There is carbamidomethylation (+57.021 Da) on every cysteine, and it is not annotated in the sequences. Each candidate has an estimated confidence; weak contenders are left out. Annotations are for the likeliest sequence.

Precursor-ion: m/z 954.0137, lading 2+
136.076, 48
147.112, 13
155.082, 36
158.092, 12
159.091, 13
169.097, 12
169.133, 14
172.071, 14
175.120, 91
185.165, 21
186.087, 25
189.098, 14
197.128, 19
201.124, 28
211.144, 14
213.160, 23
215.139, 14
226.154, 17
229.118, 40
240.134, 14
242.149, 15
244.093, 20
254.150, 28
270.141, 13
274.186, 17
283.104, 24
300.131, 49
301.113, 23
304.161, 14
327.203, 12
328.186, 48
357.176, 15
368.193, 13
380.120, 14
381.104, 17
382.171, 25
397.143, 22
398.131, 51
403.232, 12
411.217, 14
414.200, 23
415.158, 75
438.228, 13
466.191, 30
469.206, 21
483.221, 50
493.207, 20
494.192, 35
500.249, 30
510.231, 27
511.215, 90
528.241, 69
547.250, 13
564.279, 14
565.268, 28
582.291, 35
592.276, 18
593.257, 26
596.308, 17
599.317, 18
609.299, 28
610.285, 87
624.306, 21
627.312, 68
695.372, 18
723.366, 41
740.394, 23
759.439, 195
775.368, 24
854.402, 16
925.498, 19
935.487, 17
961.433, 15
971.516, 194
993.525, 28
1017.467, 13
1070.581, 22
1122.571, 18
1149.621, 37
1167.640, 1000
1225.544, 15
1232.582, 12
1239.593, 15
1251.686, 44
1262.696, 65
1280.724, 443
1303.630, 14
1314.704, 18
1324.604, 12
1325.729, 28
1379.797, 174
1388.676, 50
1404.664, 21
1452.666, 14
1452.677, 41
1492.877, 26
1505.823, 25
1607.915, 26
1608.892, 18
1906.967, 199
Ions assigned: 175.120 y1 +R, 403.232 y3 +LD, 759.439 y7, 971.516 y9 +PD, 1070.581 y10 +V, 1167.640 y11 +P, 1280.724 y12 +L, 1379.797 y13 +V, 1492.877 y14 +L, 1607.915 y15 +D, 172.071 b2 +NG, 300.131 b3 +Q, 415.158 b4 +D, 528.241 b5 +L, 627.312 b6 +V, 740.394 b7 +L, 158.092 y1-NH3, 1149.621 y11-H2O, 283.104 b3-NH3, 397.143 b4-H2O, 398.131 b4-NH3, 510.231 b5-H2O, 511.215 b5-NH3, 609.299 b6-H2O, 610.285 b6-NH3, 723.366 b7-NH3, 500.249 a5, 599.317 a6, 169.133 int(PV-CO), 185.165 int(LV-CO), 186.087 int(GQ), 197.128 int(PV), 201.124 int(TV), 211.144 int(LP), 213.160 int(LV), 229.118 int(DL), 244.093 int(QD), 301.113 int(GQD), 328.186 int(DLV), 357.176 int(QDL), 414.200 int(GQDL)
ID: NGQDLVLPVPDGTVVLDR - 99%
Modifications: none
Theoretical neutral mass: 1906.0160 Da
Backbone bonds with an ion: 11 of 17
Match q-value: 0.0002
From protein: GTPase Obg (obg, A0ABY3Z694)
Residues: 83-100
Taxon: Streptomyces rimosus

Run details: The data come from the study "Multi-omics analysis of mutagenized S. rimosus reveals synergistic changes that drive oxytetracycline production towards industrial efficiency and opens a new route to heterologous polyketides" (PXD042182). Organism of origin: Streptomyces rimosus subsp. rimosus. Proteins were digested with trypsin. The measurements were made on Q Exactive HF. Multiply charged fragments may be listed at their singly charged m/z, since the data were charge-deconvoluted.